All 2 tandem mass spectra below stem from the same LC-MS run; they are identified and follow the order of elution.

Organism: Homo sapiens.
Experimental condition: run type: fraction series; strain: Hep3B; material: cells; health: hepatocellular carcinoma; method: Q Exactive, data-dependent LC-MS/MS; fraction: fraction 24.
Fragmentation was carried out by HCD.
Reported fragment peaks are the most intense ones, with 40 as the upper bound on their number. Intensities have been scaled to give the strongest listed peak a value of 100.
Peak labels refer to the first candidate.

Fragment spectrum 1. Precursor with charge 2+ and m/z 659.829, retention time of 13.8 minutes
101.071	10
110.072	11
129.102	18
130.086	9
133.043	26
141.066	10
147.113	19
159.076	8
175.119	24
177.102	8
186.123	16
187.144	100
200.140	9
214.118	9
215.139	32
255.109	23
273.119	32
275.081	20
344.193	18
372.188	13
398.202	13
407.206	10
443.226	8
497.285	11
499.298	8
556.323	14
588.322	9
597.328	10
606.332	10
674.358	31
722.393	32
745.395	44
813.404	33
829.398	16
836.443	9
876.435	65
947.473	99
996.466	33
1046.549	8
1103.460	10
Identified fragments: 175.119 [y1 +R] | 674.358 [y6] | 745.395 [y7 +A] | 876.435 [y8 +M] | 947.473 [y9 +A] | 1046.549 [y10 +V] | 159.076 [b2 +GT] | 273.119 [b3 +N] | 372.188 [b4 +V] | 443.226 [b5 +A] | 141.066 [b2-H2O] | 255.109 [b3-H2O] | 344.193 [a4] | 186.123 [internal NV-CO] | 214.118 [internal NV] | 101.071 [imm Q]
First choice: GTNVAMASNQAVR 99%
Source protein: E3 SUMO-protein ligase RanBP2 (RANBP2, P49792); Residues: 1309-1321; Order taken from the database: G1-T2, S8-V12

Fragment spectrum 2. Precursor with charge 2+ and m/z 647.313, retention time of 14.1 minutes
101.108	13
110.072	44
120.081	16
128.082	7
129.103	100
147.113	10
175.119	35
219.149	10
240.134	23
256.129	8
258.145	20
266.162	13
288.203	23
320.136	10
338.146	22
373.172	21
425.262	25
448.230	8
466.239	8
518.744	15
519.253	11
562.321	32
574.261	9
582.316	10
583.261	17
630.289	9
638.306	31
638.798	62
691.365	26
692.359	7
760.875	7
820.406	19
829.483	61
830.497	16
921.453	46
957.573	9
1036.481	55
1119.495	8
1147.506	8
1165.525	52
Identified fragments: 175.119 [y1 +R] | 288.203 [y2 +L] | 425.262 [y3 +H] | 562.321 [y4 +H] | 691.365 [y5 +E] | 820.406 [y6 +E] | 921.453 [y7 +T] | 1036.481 [y8 +D] | 518.744 [y8++] | 1165.525 [y9 +E] | 583.261 [y9++] | 258.145 [b2 +KE] | 373.172 [b3 +D] | 1147.506 [y9-H2O] | 574.261 [y9-H2O++] | 240.134 [b2-H2O] | 101.108 [a1] | 638.306 [p-H2O++] | 638.798 [p-NH3++] | 110.072 [imm H]
First choice: KEDTEEHHLR 99%
Order taken from the database: none